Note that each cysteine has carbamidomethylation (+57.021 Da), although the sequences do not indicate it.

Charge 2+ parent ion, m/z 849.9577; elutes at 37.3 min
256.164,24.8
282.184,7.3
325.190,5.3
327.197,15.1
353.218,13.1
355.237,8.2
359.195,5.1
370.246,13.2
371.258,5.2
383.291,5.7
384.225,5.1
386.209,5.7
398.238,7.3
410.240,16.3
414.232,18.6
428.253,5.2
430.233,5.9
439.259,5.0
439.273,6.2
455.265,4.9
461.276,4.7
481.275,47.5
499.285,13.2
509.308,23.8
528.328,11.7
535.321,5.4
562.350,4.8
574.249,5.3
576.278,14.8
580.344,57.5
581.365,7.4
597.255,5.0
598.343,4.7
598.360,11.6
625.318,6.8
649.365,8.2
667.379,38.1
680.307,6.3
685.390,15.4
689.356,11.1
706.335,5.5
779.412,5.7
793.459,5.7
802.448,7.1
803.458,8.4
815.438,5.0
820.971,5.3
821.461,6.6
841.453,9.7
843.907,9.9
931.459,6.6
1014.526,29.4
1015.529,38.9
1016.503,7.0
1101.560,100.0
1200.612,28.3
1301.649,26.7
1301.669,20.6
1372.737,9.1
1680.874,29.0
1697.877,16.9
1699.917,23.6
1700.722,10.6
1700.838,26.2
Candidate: AALAATVSPDLITANDR, 99%
Modifications: none
Precursor mass error: +3.5 ppm
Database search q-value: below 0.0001
Precursor neutral mass: 1697.901 Da
Peak labels:
256.164,24.8 [b3]
282.184,7.3 [none]
325.190,5.3 [none]
327.197,15.1 [b4]
353.218,13.1 [none]
355.237,8.2 [none]
359.195,5.1 [int. ATVS]
370.246,13.2 [a5]
371.258,5.2 [none]
383.291,5.7 [none]
384.225,5.1 [none]
386.209,5.7 [none]
398.238,7.3 [b5]
410.240,16.3 [none]
414.232,18.6 [none]
428.253,5.2 [none]
430.233,5.9 [none]
439.259,5.0 [int. PDLI]
439.273,6.2 [none]
455.265,4.9 [none]
461.276,4.7 [none]
481.275,47.5 [b6-H2O]
499.285,13.2 [b6]
509.308,23.8 [none]
528.328,11.7 [none]
535.321,5.4 [none]
562.350,4.8 [none]
574.249,5.3 [none]
576.278,14.8 [y5]
580.344,57.5 [b7-H2O]
581.365,7.4 [none]
597.255,5.0 [none]
598.343,4.7 [none]
598.360,11.6 [b7]
625.318,6.8 [none]
649.365,8.2 [none]
667.379,38.1 [b8-H2O]
680.307,6.3 [none]
685.390,15.4 [b8]
689.356,11.1 [y6]
706.335,5.5 [none]
779.412,5.7 [none]
793.459,5.7 [none]
802.448,7.1 [y7]
803.458,8.4 [none]
815.438,5.0 [none]
820.971,5.3 [none]
821.461,6.6 [none]
841.453,9.7 [parent-NH3++]
843.907,9.9 [none]
931.459,6.6 [none]
1014.526,29.4 [y9]
1015.529,38.9 [none]
1016.503,7.0 [none]
1101.560,100.0 [y10]
1200.612,28.3 [y11]
1301.649,26.7 [none]
1301.669,20.6 [y12]
1372.737,9.1 [none]
1680.874,29.0 [none]
1697.877,16.9 [none]
1699.917,23.6 [none]
1700.722,10.6 [none]
1700.838,26.2 [none]

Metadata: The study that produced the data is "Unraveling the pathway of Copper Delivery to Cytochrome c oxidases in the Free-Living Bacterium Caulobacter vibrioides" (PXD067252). Organism of origin: Caulobacter vibrioides NA1000. Conditions of this sample: strain: NA1000; material: whole cells. The proteins underwent trypsin digestion. Measurements were performed with timsTOF Pro as the instrument.